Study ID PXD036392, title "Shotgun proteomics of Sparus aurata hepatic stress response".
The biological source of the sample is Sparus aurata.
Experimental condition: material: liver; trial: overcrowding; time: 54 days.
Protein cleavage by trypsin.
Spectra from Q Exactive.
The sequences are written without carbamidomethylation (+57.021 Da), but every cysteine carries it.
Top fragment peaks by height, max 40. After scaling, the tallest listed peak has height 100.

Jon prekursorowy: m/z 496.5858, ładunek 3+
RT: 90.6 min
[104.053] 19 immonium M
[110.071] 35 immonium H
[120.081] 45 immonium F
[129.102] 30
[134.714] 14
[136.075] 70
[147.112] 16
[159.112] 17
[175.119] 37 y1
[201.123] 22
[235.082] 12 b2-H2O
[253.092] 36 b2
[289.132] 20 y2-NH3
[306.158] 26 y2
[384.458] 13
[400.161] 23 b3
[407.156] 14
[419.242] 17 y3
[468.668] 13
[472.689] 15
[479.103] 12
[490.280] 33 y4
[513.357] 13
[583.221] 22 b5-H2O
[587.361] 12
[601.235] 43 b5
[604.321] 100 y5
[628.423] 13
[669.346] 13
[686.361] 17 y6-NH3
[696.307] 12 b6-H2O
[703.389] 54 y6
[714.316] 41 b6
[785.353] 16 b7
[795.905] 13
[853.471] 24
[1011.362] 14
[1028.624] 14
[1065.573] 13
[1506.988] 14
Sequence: DHFSNLAVNAIMR (secure)
Modifications: none | Elemental formula: C64H102N20O19S | Calculated mass: 1486.7351 Da | Mass error: +0.3 ppm | Backbone bonds with an ion: 10 of 12 | Protein's organism: Sparus aurata | Neutral mass: 1486.736 Da